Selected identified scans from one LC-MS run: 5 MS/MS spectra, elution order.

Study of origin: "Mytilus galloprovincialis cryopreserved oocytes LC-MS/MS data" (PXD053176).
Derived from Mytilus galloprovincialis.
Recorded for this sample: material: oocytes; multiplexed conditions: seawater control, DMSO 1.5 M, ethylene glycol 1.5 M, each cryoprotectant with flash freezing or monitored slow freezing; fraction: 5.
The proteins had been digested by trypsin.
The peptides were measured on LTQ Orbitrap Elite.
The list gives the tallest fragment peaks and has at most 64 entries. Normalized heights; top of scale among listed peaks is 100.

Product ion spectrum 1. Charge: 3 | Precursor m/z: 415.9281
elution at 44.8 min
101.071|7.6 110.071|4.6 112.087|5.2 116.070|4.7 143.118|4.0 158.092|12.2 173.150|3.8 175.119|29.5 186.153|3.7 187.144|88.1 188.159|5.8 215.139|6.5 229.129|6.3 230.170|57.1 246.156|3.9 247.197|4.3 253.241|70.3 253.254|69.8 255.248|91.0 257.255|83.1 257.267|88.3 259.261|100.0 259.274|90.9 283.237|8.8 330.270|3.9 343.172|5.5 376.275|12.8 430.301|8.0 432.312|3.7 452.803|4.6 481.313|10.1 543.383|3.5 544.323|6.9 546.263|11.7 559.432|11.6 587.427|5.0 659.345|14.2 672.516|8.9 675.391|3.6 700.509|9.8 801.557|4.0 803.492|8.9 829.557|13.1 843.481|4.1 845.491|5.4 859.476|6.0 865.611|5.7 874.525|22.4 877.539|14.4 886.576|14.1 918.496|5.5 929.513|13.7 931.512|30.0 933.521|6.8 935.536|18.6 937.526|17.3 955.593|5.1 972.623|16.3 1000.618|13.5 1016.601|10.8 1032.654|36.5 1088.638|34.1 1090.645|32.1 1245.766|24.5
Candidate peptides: {"[+229.1629]-K[+229.1629]IEGNAR": "probable, 90%"}
Mods: a TMT 6/10/11-plex tag on the N-terminus and a TMT 6/10/11-plex tag on K1
Fragment assignments:
101.071|7.6(?) 110.071|4.6(?) 112.087|5.2(Imm-R-NH3) 116.070|4.7(?) 143.118|4.0(?) 158.092|12.2(y1-NH3) 173.150|3.8(?) 175.119|29.5(y1) 186.153|3.7(?) 187.144|88.1(?) 188.159|5.8(?) 215.139|6.5(?) 229.129|6.3(y2-NH3) 230.170|57.1(tag ion) 246.156|3.9(y2) 247.197|4.3(?) 253.241|70.3(?) 253.254|69.8(?) 255.248|91.0(?) 257.255|83.1(?) 257.267|88.3(?) 259.261|100.0(?) 259.274|90.9(?) 283.237|8.8(?) 330.270|3.9(?) 343.172|5.5(y3-NH3) 376.275|12.8(?) 430.301|8.0(?) 432.312|3.7(?) 452.803|4.6(?) 481.313|10.1(?) 543.383|3.5(?) 544.323|6.9(?) 546.263|11.7(y5) 559.432|11.6(a1) 587.427|5.0(b1) 659.345|14.2(y6) 672.516|8.9(a2) 675.391|3.6(?) 700.509|9.8(b2) 801.557|4.0(a3) 803.492|8.9(?) 829.557|13.1(b3) 843.481|4.1(?) 845.491|5.4(?) 859.476|6.0(?) 865.611|5.7(?) 874.525|22.4(?) 877.539|14.4(?) 886.576|14.1(b4) 918.496|5.5(?) 929.513|13.7(?) 931.512|30.0(?) 933.521|6.8(?) 935.536|18.6(?) 937.526|17.3(?) 955.593|5.1(?) 972.623|16.3(a5) 1000.618|13.5(b5) 1016.601|10.8(?) 1032.654|36.5(?) 1088.638|34.1(?) 1090.645|32.1(?) 1245.766|24.5(parent)

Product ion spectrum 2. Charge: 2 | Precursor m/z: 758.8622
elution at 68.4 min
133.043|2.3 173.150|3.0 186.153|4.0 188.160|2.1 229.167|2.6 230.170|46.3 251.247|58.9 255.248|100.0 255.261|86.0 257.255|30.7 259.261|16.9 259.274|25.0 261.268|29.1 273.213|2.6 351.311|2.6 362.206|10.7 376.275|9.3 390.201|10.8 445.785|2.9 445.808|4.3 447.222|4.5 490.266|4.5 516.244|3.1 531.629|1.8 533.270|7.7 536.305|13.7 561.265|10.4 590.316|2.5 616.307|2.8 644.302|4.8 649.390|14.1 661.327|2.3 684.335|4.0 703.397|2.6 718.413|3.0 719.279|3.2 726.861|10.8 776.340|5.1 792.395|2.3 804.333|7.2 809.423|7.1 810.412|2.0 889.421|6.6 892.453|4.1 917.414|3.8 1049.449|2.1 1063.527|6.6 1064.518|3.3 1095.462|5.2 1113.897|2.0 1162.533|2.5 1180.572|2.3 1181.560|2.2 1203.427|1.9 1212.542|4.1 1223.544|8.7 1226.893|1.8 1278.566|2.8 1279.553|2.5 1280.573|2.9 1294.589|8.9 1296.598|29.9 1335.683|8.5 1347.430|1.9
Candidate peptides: {"[+229.1629]-C[+57.0215]GNM[+15.9949]C[+57.0215]LC[+57.0215]K[+229.1629]": "probable, 90%"}
Mods: a TMT 6/10/11-plex tag on the N-terminus, carbamidomethylation on C1, oxidation on M4, carbamidomethylation on C5, carbamidomethylation on C7 and a TMT 6/10/11-plex tag on K8; Protein: Uncharacterized protein (MGAL_10B060702, A0A8B6BUM0)
Fragment assignments:
133.043|2.3(Imm-C(cam)) 173.150|3.0(?) 186.153|4.0(?) 188.160|2.1(?) 229.167|2.6(?) 230.170|46.3(tag ion) 251.247|58.9(?) 255.248|100.0(?) 255.261|86.0(?) 257.255|30.7(?) 259.261|16.9(?) 259.274|25.0(?) 261.268|29.1(?) 273.213|2.6(?) 351.311|2.6(?) 362.206|10.7(a1) 376.275|9.3(y1) 390.201|10.8(b1) 445.785|2.9(?) 445.808|4.3(?) 447.222|4.5(b2) 490.266|4.5(?) 516.244|3.1(?) 531.629|1.8(?) 533.270|7.7(a3) 536.305|13.7(y2) 561.265|10.4(b3) 590.316|2.5(?) 616.307|2.8(?) 644.302|4.8(b4-CH4SO) 649.390|14.1(y3) 661.327|2.3(?) 684.335|4.0(?) 703.397|2.6(?) 718.413|3.0(?) 719.279|3.2(?) 726.861|10.8(parent-CH4SO++) 776.340|5.1(?) 792.395|2.3(y4-NH3) 804.333|7.2(b5-CH4SO) 809.423|7.1(y4) 810.412|2.0(?) 889.421|6.6(?) 892.453|4.1(y5-CH4SO) 917.414|3.8(b6-CH4SO) 1049.449|2.1(?) 1063.527|6.6(y7-CH4SO) 1064.518|3.3(?) 1095.462|5.2(?) 1113.897|2.0(?) 1162.533|2.5(?) 1180.572|2.3(?) 1181.560|2.2(?) 1203.427|1.9(?) 1212.542|4.1(?) 1223.544|8.7(?) 1226.893|1.8(?) 1278.566|2.8(?) 1279.553|2.5(?) 1280.573|2.9(?) 1294.589|8.9(?) 1296.598|29.9(?) 1335.683|8.5(?) 1347.430|1.9(?)

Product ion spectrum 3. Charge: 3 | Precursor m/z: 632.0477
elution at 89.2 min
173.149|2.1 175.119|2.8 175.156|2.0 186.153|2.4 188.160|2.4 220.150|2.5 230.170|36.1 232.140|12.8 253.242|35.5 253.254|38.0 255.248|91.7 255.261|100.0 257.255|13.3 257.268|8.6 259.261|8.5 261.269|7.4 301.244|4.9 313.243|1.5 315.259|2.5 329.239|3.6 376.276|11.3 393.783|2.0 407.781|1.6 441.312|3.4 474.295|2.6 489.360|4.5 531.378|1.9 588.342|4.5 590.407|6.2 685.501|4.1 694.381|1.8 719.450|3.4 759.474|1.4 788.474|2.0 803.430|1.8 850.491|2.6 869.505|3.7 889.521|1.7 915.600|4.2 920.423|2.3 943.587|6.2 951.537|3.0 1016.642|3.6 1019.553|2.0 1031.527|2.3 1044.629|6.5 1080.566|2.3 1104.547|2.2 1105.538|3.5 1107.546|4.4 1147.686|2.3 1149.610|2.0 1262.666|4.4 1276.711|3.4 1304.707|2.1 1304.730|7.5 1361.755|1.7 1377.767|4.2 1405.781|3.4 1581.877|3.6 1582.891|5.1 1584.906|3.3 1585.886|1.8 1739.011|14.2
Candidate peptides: {"[+229.1629]-VK[+229.1629]QETMETIK[+229.1629]": "probable, 90%"}
Mods: a TMT 6/10/11-plex tag on the N-terminus, a TMT 6/10/11-plex tag on K2 and a TMT 6/10/11-plex tag on K10; Protein: Metalloendopeptidase (MGAL_10B063362, A0A8B6FLJ4)
Fragment assignments:
173.149|2.1(?) 175.119|2.8(?) 175.156|2.0(?) 186.153|2.4(?) 188.160|2.4(?) 220.150|2.5(?) 230.170|36.1(tag ion) 232.140|12.8(?) 253.242|35.5(?) 253.254|38.0(?) 255.248|91.7(?) 255.261|100.0(?) 257.255|13.3(?) 257.268|8.6(?) 259.261|8.5(?) 261.269|7.4(?) 301.244|4.9(a1) 313.243|1.5(?) 315.259|2.5(?) 329.239|3.6(b1) 376.276|11.3(y1) 393.783|2.0(?) 407.781|1.6(b3++) 441.312|3.4(?) 474.295|2.6(?) 489.360|4.5(y2) 531.378|1.9(?) 588.342|4.5(b6++) 590.407|6.2(y3) 685.501|4.1(?) 694.381|1.8(b8-H2O++) 719.450|3.4(y4) 759.474|1.4(?) 788.474|2.0(?) 803.430|1.8(?) 850.491|2.6(y5) 869.505|3.7(?) 889.521|1.7(?) 915.600|4.2(?) 920.423|2.3(?) 943.587|6.2(?) 951.537|3.0(y6) 1016.642|3.6(?) 1019.553|2.0(?) 1031.527|2.3(?) 1044.629|6.5(?) 1080.566|2.3(?) 1104.547|2.2(?) 1105.538|3.5(?) 1107.546|4.4(?) 1147.686|2.3(?) 1149.610|2.0(?) 1262.666|4.4(?) 1276.711|3.4(?) 1304.707|2.1(?) 1304.730|7.5(b7) 1361.755|1.7(?) 1377.767|4.2(?) 1405.781|3.4(b8) 1581.877|3.6(?) 1582.891|5.1(?) 1584.906|3.3(?) 1585.886|1.8(?) 1739.011|14.2(?)

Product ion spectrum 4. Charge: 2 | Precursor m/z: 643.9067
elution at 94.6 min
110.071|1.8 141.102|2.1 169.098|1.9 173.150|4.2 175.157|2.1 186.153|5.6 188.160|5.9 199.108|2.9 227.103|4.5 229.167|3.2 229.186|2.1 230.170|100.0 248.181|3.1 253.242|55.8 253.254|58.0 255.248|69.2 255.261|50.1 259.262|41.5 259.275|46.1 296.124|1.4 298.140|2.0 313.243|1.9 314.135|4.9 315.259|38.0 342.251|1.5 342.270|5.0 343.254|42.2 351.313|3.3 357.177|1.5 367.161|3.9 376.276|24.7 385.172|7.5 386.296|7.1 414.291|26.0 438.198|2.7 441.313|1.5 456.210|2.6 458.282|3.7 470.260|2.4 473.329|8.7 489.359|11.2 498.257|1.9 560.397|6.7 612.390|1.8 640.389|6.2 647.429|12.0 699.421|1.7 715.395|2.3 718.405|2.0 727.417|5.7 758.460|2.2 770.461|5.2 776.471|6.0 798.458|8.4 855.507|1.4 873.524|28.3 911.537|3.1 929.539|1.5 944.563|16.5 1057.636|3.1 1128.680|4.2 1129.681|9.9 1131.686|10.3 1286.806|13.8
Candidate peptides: {"[+229.1629]-IAPESAIK[+229.1629]": "confident, 99%"}
Mods: a TMT 6/10/11-plex tag on the N-terminus and a TMT 6/10/11-plex tag on K8; Protein: Solute carrier family 25 (Mitochondrial phosphate transporter), member 23/24/25/41 (MGAL_10B016271, A0A8B6GJA5)
Fragment assignments:
110.071|1.8(?) 141.102|2.1(?) 169.098|1.9(?) 173.150|4.2(?) 175.157|2.1(?) 186.153|5.6(?) 188.160|5.9(?) 199.108|2.9(?) 227.103|4.5(?) 229.167|3.2(?) 229.186|2.1(?) 230.170|100.0(tag ion) 248.181|3.1(?) 253.242|55.8(?) 253.254|58.0(?) 255.248|69.2(?) 255.261|50.1(?) 259.262|41.5(?) 259.275|46.1(?) 296.124|1.4(int(PES-H2O)) 298.140|2.0(int(APE)) 313.243|1.9(?) 314.135|4.9(int(PES)) 315.259|38.0(a1) 342.251|1.5(?) 342.270|5.0(?) 343.254|42.2(b1) 351.313|3.3(?) 357.177|1.5(?) 367.161|3.9(?) 376.276|24.7(y1) 385.172|7.5(int(APES)) 386.296|7.1(a2) 414.291|26.0(b2) 438.198|2.7(?) 441.313|1.5(?) 456.210|2.6(?) 458.282|3.7(?) 470.260|2.4(?) 473.329|8.7(?) 489.359|11.2(y2) 498.257|1.9(int(PESAI)) 560.397|6.7(y3) 612.390|1.8(a4) 640.389|6.2(b4) 647.429|12.0(y4) 699.421|1.7(a5) 715.395|2.3(?) 718.405|2.0(?) 727.417|5.7(b5) 758.460|2.2(y5-H2O) 770.461|5.2(a6) 776.471|6.0(y5) 798.458|8.4(b6) 855.507|1.4(y6-H2O) 873.524|28.3(y6) 911.537|3.1(b7) 929.539|1.5(?) 944.563|16.5(y7) 1057.636|3.1(?) 1128.680|4.2(?) 1129.681|9.9(?) 1131.686|10.3(?) 1286.806|13.8(parent)

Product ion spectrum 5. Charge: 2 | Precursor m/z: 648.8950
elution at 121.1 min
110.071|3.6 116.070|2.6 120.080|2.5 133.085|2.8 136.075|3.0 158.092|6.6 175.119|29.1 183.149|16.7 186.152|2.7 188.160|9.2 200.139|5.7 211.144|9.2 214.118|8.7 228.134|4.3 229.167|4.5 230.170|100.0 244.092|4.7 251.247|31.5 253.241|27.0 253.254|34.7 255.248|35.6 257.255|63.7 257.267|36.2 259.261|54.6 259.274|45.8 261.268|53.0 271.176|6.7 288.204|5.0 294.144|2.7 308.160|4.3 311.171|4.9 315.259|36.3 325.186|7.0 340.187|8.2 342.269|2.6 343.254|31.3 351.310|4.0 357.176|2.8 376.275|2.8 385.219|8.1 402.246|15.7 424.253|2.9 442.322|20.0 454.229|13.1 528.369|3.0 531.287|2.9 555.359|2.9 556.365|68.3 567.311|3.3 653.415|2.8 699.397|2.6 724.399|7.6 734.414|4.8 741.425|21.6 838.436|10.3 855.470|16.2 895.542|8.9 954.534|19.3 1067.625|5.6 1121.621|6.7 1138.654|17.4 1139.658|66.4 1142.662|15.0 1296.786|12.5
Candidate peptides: {"[+229.1629]-IVNPIENLR": "confident, 99%"}
Mods: a TMT 6/10/11-plex tag on the N-terminus; Protein: VWFD domain-containing protein (MGAL_10B091504, A0A8B6F8K3)
Fragment assignments:
110.071|3.6(?) 116.070|2.6(?) 120.080|2.5(?) 133.085|2.8(?) 136.075|3.0(?) 158.092|6.6(y1-NH3) 175.119|29.1(y1) 183.149|16.7(?) 186.152|2.7(?) 188.160|9.2(?) 200.139|5.7(?) 211.144|9.2(?) 214.118|8.7(?) 228.134|4.3(?) 229.167|4.5(?) 230.170|100.0(tag ion) 244.092|4.7(?) 251.247|31.5(?) 253.241|27.0(?) 253.254|34.7(?) 255.248|35.6(?) 257.255|63.7(?) 257.267|36.2(?) 259.261|54.6(?) 259.274|45.8(?) 261.268|53.0(?) 271.176|6.7(y2-NH3) 288.204|5.0(y2) 294.144|2.7(?) 308.160|4.3(?) 311.171|4.9(int(VNP)) 315.259|36.3(a1) 325.186|7.0(int(NPI)) 340.187|8.2(int(PIE)) 342.269|2.6(?) 343.254|31.3(b1) 351.310|4.0(?) 357.176|2.8(int(IEN)) 376.275|2.8(?) 385.219|8.1(y3-NH3) 402.246|15.7(y3) 424.253|2.9(int(VNPI)) 442.322|20.0(b2) 454.229|13.1(int(NPIE)) 528.369|3.0(a3) 531.287|2.9(y4) 555.359|2.9(?) 556.365|68.3(b3) 567.311|3.3(int(PIENL)) 653.415|2.8(b4) 699.397|2.6(?) 724.399|7.6(y6-NH3) 734.414|4.8(?) 741.425|21.6(y6) 838.436|10.3(y7-NH3) 855.470|16.2(y7) 895.542|8.9(b6) 954.534|19.3(y8) 1067.625|5.6(?) 1121.621|6.7(?) 1138.654|17.4(?) 1139.658|66.4(?) 1142.662|15.0(?) 1296.786|12.5(parent)